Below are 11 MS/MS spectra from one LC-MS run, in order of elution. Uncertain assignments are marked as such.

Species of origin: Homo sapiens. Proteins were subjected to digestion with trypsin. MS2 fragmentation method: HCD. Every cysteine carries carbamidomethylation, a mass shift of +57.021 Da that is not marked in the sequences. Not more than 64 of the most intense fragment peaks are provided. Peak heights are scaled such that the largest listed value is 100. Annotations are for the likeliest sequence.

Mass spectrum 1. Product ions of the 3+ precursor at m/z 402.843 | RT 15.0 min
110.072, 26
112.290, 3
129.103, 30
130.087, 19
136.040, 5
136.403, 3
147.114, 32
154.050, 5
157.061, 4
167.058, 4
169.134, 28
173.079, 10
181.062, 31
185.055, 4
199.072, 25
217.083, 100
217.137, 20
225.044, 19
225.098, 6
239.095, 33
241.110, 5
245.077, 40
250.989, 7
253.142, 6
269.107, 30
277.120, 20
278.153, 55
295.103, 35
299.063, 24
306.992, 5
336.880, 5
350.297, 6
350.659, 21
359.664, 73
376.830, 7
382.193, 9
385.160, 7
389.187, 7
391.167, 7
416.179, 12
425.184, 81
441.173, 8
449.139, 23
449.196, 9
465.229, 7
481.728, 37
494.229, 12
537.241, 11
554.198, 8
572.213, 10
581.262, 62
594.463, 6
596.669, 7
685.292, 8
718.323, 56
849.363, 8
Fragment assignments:
* 110.072 = immonium H
* 129.103 = y1-18
* 130.087 = y1-17
* 147.114 = y1
* 217.083 = a2
* 225.098 = int(HS)
* 245.077 = b2
* 269.107 = int(MH)
* 278.153 = y2
* 350.659 = y6-18^2
* 359.664 = y6^2
* 382.193 = int(IMH)
* 389.187 = y3-18
* 416.179 = y7-18^2
* 425.184 = y7^2
* 441.173 = int(HSSE)
* 481.728 = y8^2
* 494.229 = y4
* 537.241 = y9-18^2
* 581.262 = y5
* 718.323 = y6
* 849.363 = y7
Suggested sequence: N[Deamidated]EIMHSSEMK
Certainty: 0.99
Other possibilities: -
Calculated monoisotopic mass: 1205.5057 Da | Protein's organism: Homo sapiens | Measured neutral mass: 1205.507 Da | Residues whose order the peaks leave open: N1-E2, S7-E8

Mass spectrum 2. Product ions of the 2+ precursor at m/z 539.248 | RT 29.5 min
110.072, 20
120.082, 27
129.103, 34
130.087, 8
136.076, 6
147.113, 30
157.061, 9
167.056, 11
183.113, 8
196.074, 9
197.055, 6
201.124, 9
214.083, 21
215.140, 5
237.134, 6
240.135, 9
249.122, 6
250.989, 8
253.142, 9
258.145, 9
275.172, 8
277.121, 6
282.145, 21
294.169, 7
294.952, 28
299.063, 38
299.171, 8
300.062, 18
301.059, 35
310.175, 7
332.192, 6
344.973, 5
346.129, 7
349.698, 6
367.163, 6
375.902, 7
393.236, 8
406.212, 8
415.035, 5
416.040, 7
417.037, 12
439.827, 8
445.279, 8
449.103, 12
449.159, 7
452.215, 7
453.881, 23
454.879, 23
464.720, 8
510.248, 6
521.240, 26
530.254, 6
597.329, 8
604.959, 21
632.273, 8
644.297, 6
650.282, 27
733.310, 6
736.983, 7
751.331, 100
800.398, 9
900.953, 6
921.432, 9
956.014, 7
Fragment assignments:
* 129.103 = y1-18
* 130.087 = y1-17
* 147.113 = y1
* 157.061 = b1
* 196.074 = b2-18
* 197.055 = b2-17
* 214.083 = b2
* 258.145 = y2-17
* 275.172 = y2
* 299.171 = a3
* 367.163 = y6-18^2
* 406.212 = y3
* 452.215 = y8-18^2
* 521.240 = y4
* 632.273 = y5-18
* 650.282 = y5
* 751.331 = y6
* 921.432 = y8
Suggested sequence: [Acetyl]-NGLTEDMQK
Certainty: 0.99
Other possibilities: -
Calculated monoisotopic mass: 1076.4808 Da | Protein's organism: Homo sapiens | Measured neutral mass: 1076.481 Da | Residues whose order the peaks leave open: none

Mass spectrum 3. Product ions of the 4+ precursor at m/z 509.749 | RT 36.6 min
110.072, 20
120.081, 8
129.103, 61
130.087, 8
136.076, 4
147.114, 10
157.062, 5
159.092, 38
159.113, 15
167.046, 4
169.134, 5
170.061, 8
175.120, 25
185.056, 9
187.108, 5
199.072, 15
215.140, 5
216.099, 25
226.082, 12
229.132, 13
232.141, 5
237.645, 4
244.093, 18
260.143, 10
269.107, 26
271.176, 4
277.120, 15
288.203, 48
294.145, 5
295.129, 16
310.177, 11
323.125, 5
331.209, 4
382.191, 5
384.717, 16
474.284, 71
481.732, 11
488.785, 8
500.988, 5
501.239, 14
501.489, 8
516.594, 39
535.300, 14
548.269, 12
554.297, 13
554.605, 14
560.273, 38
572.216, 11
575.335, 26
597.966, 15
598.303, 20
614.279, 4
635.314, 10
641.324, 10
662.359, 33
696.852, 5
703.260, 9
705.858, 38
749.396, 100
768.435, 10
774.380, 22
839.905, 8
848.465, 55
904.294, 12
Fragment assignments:
* 110.072 = immonium H
* 159.092 = immonium W
* 159.113 = int(VS-28)
* 175.120 = y1
* 187.108 = int(VS)
* 216.099 = a2
* 226.082 = b2-18
* 229.132 = y3-17^2
* 237.645 = y3^2
* 244.093 = b2
* 260.143 = int(MK)
* 269.107 = int(MH)
* 271.176 = y2-17
* 288.203 = y2
* 382.191 = int(IMH)
* 474.284 = y3
* 488.785 = y8^2
* 516.594 = y13^3
* 560.273 = y14^3
* 575.335 = y4
* 597.966 = y15^3
* 598.303 = y15^3 iso1
* 662.359 = y5
* 696.852 = y12-18^2
* 705.858 = y12^2
* 749.396 = y6
* 774.380 = y13^2
* 839.905 = y14^2
* 848.465 = y7
Suggested sequence: NEIMHSSEMKVSSTWLR with an M+1 precursor
Certainty: 0.90
Other possibilities: -
Calculated monoisotopic mass: 2033.9663 Da | Protein's organism: Homo sapiens | Measured neutral mass: 2034.967 Da (M+1 peak) | Residues whose order the peaks leave open: N1-E2, S6-M9

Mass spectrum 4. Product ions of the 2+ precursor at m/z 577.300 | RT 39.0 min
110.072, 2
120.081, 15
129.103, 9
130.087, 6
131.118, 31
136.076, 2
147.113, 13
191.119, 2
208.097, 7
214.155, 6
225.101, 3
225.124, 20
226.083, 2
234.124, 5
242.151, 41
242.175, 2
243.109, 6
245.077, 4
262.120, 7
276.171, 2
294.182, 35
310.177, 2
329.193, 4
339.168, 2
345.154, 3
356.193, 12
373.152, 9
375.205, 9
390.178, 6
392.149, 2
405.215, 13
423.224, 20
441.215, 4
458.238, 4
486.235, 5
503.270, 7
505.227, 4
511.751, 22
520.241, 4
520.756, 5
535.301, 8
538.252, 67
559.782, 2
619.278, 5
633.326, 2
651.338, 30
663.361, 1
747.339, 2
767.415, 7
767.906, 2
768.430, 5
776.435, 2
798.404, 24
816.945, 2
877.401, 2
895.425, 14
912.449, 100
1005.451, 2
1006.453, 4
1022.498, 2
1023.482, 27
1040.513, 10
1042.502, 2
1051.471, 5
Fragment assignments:
* 120.081 = immonium F
* 129.103 = y1-18
* 130.087 = y1-17
* 147.113 = y1
* 214.155 = a2
* 225.124 = b2-17
* 234.124 = int(NF-28)
* 242.151 = b2
* 243.109 = int(QN)
* 245.077 = int(N[Deamidated]E)
* 262.120 = int(NF)
* 276.171 = y2-18
* 294.182 = y2
* 339.168 = b3-17
* 356.193 = b3
* 375.205 = int(NFL)
* 390.178 = int(QNF)
* 392.149 = int(N[Deamidated]EF)
* 405.215 = y3-18
* 423.224 = y3
* 486.235 = b4-17
* 505.227 = int(FLN[Deamidated]E)
* 511.751 = y8-18^2
* 520.241 = y4-18
* 520.756 = y8^2
* 538.252 = y4
* 633.326 = y5-18
* 651.338 = y5
* 798.404 = y6
* 895.425 = y7-17
* 912.449 = y7
* 1022.498 = y8-18
* 1023.482 = y8-17
* 1040.513 = y8
Suggested sequence: IQNFLN[Deamidated]EFK
Certainty: 0.99
Other possibilities: -
Calculated monoisotopic mass: 1152.5815 Da | Protein's organism: Homo sapiens | Measured neutral mass: 1152.585 Da | Residues whose order the peaks leave open: none

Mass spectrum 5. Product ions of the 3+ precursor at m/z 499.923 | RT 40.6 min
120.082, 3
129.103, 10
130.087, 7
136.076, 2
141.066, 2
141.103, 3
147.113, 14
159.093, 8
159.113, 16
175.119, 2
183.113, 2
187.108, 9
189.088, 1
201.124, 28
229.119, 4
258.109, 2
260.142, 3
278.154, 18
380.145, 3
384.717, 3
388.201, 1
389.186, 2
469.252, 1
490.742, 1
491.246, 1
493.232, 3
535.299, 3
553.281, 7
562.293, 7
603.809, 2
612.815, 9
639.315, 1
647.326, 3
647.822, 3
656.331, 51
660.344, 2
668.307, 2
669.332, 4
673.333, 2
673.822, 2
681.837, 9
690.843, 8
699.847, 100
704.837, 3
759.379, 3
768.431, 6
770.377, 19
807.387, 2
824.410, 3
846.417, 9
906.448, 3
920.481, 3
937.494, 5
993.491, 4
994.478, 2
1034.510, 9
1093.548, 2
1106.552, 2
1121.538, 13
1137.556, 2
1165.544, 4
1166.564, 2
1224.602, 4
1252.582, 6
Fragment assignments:
* 120.082 = immonium F
* 129.103 = y1-18
* 130.087 = y1-17
* 147.113 = y1
* 159.093 = immonium W
* 159.113 = a2
* 187.108 = b2
* 189.088 = int(ST)
* 260.142 = y2-18
* 278.154 = y2
* 388.201 = y3-18
* 389.186 = y3-17
* 469.252 = y7^2
* 553.281 = y4
* 562.293 = y8^2
* 603.809 = y9-18^2
* 612.815 = y9^2
* 647.326 = y10-18^2
* 647.822 = y10-17^2
* 656.331 = y10^2
* 668.307 = y5
* 690.843 = y11-18^2
* 699.847 = y11^2
* 807.387 = y6-17
* 824.410 = y6
* 937.494 = y7
* 1106.552 = y8-17
Suggested sequence: VSSTWLRDFQMK
Certainty: 0.99
Other possibilities: -
Calculated monoisotopic mass: 1496.7446 Da | Protein's organism: Homo sapiens | Measured neutral mass: 1496.747 Da | Residues whose order the peaks leave open: F9-Q10

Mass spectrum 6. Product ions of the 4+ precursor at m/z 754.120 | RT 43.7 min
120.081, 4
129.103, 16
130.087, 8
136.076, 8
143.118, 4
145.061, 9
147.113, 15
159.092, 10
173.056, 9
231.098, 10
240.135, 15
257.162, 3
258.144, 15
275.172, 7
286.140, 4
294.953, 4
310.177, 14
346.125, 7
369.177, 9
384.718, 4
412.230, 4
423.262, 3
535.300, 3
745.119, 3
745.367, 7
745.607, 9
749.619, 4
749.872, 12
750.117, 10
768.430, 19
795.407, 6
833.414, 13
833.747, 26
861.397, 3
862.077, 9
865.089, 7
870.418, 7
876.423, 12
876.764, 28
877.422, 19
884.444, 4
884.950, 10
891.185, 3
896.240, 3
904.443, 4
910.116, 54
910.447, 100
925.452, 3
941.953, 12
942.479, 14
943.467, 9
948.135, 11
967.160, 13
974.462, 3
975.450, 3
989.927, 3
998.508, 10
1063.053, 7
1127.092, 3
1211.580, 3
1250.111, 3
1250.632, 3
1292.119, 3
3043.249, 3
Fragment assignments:
* 145.061 = a2
* 173.056 = b2
* 258.144 = a3
* 286.140 = b3
* 346.125 = int(TED)
* 369.177 = b4-18
* 749.619 = p-18^4
* 749.872 = p-17^4
* 750.117 = p-17^4 iso1
* 833.414 = y21^3
* 833.747 = y21^3 iso1
* 876.423 = y22^3
* 876.764 = y22^3 iso1
* 884.444 = y15^2
* 910.116 = y23^3
* 910.447 = y23^3 iso1
* 941.953 = y16^2
* 998.508 = y17^2
Suggested sequence: N[Deamidated]GLTEDMQKLDSLCLHQKLDSQEPGR
Certainty: 0.85
Other possibilities: other [0.15]
Calculated monoisotopic mass: 3012.4281 Da | Protein's organism: Homo sapiens | Measured neutral mass: 3012.451 Da | Residues whose order the peaks leave open: N1-G2, D6-K9, S12-R26

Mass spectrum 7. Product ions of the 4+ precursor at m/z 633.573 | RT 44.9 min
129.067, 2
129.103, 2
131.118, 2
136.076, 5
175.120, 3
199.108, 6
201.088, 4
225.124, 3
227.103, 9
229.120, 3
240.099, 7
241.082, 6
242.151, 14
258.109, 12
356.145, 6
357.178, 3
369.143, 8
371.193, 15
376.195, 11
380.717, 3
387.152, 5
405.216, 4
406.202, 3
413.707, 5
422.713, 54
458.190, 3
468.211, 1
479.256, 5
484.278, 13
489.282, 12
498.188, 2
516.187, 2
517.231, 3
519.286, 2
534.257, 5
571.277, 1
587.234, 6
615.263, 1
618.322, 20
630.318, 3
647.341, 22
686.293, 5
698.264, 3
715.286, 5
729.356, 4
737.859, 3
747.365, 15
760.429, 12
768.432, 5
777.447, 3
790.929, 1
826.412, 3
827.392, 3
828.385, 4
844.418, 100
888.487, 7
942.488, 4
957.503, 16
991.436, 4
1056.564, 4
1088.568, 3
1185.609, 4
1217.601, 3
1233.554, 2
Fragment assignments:
* 136.076 = immonium Y
* 175.120 = y1
* 199.108 = int(PE-28)
* 201.088 = int(AE)
* 225.124 = b2-17
* 227.103 = int(PE)
* 229.120 = int(EV)
* 240.099 = int(QE-18)
* 242.151 = b2
* 258.109 = int(QE)
* 356.145 = int(PEE)
* 357.178 = int(QEV)
* 369.143 = int(EEQ-18)
* 371.193 = b3
* 376.195 = y3
* 387.152 = int(EEQ)
* 405.216 = int(YLQ)
* 406.202 = int(EIY)
* 413.707 = y7-18^2
* 422.713 = y7^2
* 458.190 = int(QAEE)
* 479.256 = y8^2
* 484.278 = b4
* 489.282 = y4
* 519.286 = int(EIYL)
* 534.257 = int(QEIY)
* 618.322 = y5
* 630.318 = b5-17
* 647.341 = b5
* 729.356 = y6-18
* 747.365 = y6
* 760.429 = b6
* 826.412 = y7-18
* 827.392 = y7-17
* 844.418 = y7
* 888.487 = b7
* 957.503 = y8
* 1056.564 = y9
* 1088.568 = b9
* 1185.609 = y10
* 1217.601 = b10
Suggested sequence: LQEIYLQAEEQEVLPEELSNR with an M+1 precursor
Certainty: 0.90
Other possibilities: -
Calculated monoisotopic mass: 2529.2599 Da | Protein's organism: Homo sapiens | Measured neutral mass: 2530.263 Da (M+1 peak) | Residues whose order the peaks leave open: L1-Q2, A8-E9, S19-N20

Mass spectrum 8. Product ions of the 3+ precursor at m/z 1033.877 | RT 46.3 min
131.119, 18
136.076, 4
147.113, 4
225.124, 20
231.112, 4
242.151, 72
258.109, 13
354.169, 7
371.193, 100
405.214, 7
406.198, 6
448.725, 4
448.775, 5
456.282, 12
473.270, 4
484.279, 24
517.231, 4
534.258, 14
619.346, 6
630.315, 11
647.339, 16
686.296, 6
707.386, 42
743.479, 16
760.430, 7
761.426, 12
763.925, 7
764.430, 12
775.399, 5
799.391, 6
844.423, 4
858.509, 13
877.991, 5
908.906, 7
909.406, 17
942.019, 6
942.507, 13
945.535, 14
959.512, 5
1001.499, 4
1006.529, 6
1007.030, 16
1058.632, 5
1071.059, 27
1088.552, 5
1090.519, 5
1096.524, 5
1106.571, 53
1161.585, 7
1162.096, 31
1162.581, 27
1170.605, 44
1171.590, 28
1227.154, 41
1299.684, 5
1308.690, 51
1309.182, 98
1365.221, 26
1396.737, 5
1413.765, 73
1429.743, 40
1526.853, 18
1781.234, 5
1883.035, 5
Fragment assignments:
* 136.076 = immonium Y
* 147.113 = y1
* 225.124 = b2-17
* 242.151 = b2
* 258.109 = int(QE)
* 354.169 = b3-17
* 371.193 = b3
* 405.214 = int(YLQ)
* 406.198 = int(EIY)
* 456.282 = y4-18
* 473.270 = y8^2
* 484.279 = b4
* 534.258 = int(QEIY)
* 619.346 = a5
* 630.315 = b5-17
* 647.339 = b5
* 707.386 = y12^2
* 743.479 = y6
* 760.430 = b6
* 763.925 = y13^2
* 764.430 = y13^2 iso1
* 858.509 = y7
* 877.991 = y15^2
* 942.019 = y16^2
* 942.507 = b8-17
* 945.535 = y8
* 959.512 = b8
* 1006.529 = y17^2
* 1058.632 = y9
* 1071.059 = y18^2
* 1088.552 = b9
* 1106.571 = y19^2
* 1161.585 = y20-18^2
* 1162.096 = y20-17^2
* 1170.605 = y20^2
* 1227.154 = y21^2
* 1299.684 = y11-17
* 1308.690 = y22^2
* 1309.182 = y22^2 iso1
* 1365.221 = y23^2
* 1396.737 = y12-17
* 1413.765 = y12
* 1429.743 = y24^2
* 1526.853 = y13
* 1883.035 = y16
Suggested sequence: LQEIYLQAEEQEVLPEELSN[Deamidated]RLEVVK
Certainty: 0.99
Other possibilities: -
Calculated monoisotopic mass: 3098.6023 Da | Protein's organism: Homo sapiens | Measured neutral mass: 3098.609 Da | Residues whose order the peaks leave open: L1-Q2, E12-V13, P15-E17, R21-V25

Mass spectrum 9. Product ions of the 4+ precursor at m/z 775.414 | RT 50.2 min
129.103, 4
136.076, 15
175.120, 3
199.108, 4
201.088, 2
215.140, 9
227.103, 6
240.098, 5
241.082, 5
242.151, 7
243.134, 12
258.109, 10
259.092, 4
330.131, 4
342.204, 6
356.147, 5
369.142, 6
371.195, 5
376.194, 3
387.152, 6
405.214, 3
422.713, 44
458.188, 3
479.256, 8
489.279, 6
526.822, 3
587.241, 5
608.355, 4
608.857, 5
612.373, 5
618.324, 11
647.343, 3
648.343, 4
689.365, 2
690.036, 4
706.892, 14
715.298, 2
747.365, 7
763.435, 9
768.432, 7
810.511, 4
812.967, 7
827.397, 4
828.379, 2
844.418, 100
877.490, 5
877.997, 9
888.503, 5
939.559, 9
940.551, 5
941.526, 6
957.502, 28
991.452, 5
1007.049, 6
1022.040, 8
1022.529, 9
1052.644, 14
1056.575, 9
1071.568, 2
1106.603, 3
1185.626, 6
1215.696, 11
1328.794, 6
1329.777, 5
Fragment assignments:
* 129.103 = y1-18
* 136.076 = immonium Y
* 242.151 = b2
* 371.195 = b3
* 647.343 = b5
* 706.892 = y12^2
* 763.435 = y13^2
* 812.967 = y14^2
* 877.490 = y15^2
* 877.997 = y15^2 iso1
* 941.526 = y16^2
Suggested sequence: LQEIYLQAEEQEVLPEELSNRLEVVK
Certainty: 0.90
Other possibilities: -
Calculated monoisotopic mass: 3097.6183 Da | Protein's organism: Homo sapiens | Measured neutral mass: 3097.627 Da | Residues whose order the peaks leave open: L1-Q2, I4-Y5, L6-E10, P15-K26

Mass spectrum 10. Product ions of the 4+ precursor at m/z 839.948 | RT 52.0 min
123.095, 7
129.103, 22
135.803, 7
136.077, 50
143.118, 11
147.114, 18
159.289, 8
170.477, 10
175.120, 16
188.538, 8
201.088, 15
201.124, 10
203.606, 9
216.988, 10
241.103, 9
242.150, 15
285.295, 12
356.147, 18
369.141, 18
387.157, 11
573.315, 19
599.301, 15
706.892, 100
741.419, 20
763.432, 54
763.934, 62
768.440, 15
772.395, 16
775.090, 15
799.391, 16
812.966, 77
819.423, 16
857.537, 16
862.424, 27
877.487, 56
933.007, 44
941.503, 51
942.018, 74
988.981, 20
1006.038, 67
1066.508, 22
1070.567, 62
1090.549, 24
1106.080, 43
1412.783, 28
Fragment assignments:
* 129.103 = y1-18
* 136.077 = immonium Y
* 147.114 = y1
* 201.088 = int(AE)
* 201.124 = int(LS)
* 242.150 = int(LQ)
* 356.147 = int(PEE)
* 573.315 = b9^2
* 706.892 = y12^2
* 741.419 = b6
* 763.432 = y13^2
* 763.934 = y13^2 iso1
* 812.966 = y14^2
* 857.537 = y7
* 877.487 = y15^2
* 933.007 = y16-17^2
* 941.503 = y16^2
* 1006.038 = y17^2
* 1070.567 = y18^2
* 1106.080 = y19^2
* 1412.783 = y12
Suggested sequence: EKLQEIYLQAEEQEVLPEELSNRLEVVK with an M+1 precursor
Certainty: 0.90
Other possibilities: -
Calculated monoisotopic mass: 3354.7559 Da | Protein's organism: Homo sapiens | Measured neutral mass: 3355.763 Da (M+1 peak) | Residues whose order the peaks leave open: E1-I6, Y7-Q9, P17-S21, N22-V27

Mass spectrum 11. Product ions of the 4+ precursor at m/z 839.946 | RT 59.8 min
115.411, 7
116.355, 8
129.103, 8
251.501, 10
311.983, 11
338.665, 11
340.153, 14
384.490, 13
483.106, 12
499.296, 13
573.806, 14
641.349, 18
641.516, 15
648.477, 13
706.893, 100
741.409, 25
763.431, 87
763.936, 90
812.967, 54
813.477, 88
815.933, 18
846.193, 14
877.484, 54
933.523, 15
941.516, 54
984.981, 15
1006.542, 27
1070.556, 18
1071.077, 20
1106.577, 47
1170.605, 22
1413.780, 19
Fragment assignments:
* 129.103 = y1-18
* 499.296 = b4
* 573.806 = b9^2
* 706.893 = y12^2
* 741.409 = b6
* 763.431 = y13^2
* 763.936 = y13^2 iso1
* 812.967 = y14^2
* 877.484 = y15^2
* 941.516 = y16^2
* 1070.556 = y18^2
* 1170.605 = y20^2
Suggested sequence: EKLQEIYLQ[Deamidated]AEEQEVLPEELSNRLEVVK
Certainty: 0.60
Other possibilities: EKLQEIYLQAEEQ[Deamidated]EVLPEELSNRLEVVK [0.25]; other [0.15]
Protein's organism: Homo sapiens | Measured neutral mass: 3355.755 Da